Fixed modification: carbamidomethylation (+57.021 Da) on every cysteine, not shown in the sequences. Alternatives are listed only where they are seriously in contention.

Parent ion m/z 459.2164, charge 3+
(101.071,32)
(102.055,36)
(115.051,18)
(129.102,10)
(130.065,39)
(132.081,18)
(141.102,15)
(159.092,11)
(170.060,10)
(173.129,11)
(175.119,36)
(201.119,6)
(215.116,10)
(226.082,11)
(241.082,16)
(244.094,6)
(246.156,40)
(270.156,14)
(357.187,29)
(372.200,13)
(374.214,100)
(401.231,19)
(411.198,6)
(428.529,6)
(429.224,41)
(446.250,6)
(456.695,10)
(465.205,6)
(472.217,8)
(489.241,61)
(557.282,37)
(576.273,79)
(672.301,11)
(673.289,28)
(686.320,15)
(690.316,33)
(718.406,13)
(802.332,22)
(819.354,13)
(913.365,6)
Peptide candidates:
1) K[GG]WQENSDQAR [firm, 99%]
Modified residues: a diglycine remnant of ubiquitin on K1; Formula: C56H86N20O21; Calculated monoisotopic mass: 1374.6276 Da; Matched intensity: 76%; Backbone bonds with an ion: 8 of 9; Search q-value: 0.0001; From protein: Tumor necrosis factor alpha-induced protein 3 (Tnfaip3, Q60769); Position in protein: 355-364; Measured neutral mass: 1374.627 Da
Peak assignments: 101.071 -> Imm-Q, 102.055 -> Imm-E, 159.092 -> Imm-W, 175.119 -> y1, 215.116 -> b2(2+), 226.082 -> internal-EN-H2O, 244.094 -> internal-EN, 246.156 -> y2, 357.187 -> y3-NH3, 374.214 -> y3, 401.231 -> a2, 429.224 -> b2, 465.205 -> y8-H2O(2+), 472.217 -> y4-NH3, 489.241 -> y4, 557.282 -> b3, 576.273 -> y5, 672.301 -> y6-H2O, 673.289 -> y6-NH3, 686.320 -> b4, 690.316 -> y6, 802.332 -> y7-NH3, 819.354 -> y7

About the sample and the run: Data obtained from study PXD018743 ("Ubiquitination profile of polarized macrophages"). The biological material was derived from Mus musculus. Recorded for this sample: material: macrophages; treatment: lipopolysaccharide; extract: K-ε-GG ubiquitin remnant peptide enrichment. For digestion, trypsin was used. Peptides were fragmented with HCD and the spectra were recorded on Q Exactive.